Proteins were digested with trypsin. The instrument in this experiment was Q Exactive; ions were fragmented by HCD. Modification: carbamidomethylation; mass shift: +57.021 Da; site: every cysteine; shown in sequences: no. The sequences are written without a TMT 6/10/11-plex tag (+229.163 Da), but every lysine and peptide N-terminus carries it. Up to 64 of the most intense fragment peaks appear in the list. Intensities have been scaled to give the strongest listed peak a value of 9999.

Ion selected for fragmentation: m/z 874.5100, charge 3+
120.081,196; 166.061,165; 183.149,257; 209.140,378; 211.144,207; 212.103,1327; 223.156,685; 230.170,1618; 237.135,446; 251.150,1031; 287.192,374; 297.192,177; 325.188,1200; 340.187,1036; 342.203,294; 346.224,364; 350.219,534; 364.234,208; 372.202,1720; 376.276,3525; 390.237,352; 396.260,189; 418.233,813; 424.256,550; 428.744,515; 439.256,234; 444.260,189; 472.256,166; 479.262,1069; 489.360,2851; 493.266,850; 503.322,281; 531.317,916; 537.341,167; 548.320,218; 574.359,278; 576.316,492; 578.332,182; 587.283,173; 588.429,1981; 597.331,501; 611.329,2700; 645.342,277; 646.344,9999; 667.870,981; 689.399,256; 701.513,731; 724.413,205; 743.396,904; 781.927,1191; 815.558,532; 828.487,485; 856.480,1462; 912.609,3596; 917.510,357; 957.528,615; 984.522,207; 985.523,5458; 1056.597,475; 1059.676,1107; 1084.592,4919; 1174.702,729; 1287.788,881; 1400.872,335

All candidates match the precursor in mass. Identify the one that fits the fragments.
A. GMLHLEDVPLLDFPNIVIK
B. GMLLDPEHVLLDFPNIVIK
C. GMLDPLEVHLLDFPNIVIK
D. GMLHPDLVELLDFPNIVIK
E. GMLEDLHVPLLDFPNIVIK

The peptide is GMLDPLEVHLLDFPNIVIK (C).

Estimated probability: 0.99
Peak identities:
376.276	y1
489.360	y2
588.429	y3
701.513	y4
815.558	y5
912.609	y6
1059.676	y7
1174.702	y8
1287.788	y9
1400.872	y10
287.192	b1
418.233	b2
531.317	b3
646.344	b4
743.396	b5
856.480	b6
985.523	b7
1084.592	b8
611.329	b9++
667.870	b10++
724.413	b11++
781.927	b12++
390.237	a2
503.322	a3
828.487	a6
957.528	a7
1056.597	a8
183.149	PL-CO internal
209.140	VH-CO internal
211.144	PL internal
212.103	PN internal
223.156	HL-CO internal
237.135	VH internal
251.150	HL internal
325.188	PNI internal
340.187	PLE internal
342.203	LEV internal
350.219	VHL internal
364.234	HLL internal
424.256	PNIV internal
439.256	LDPL internal
472.256	FPNI internal
479.262	LEVH internal
537.341	PNIVI internal
576.316	PLEVH internal
689.399	PLEVHL internal
120.081	Imm-F
230.170	cleaved tag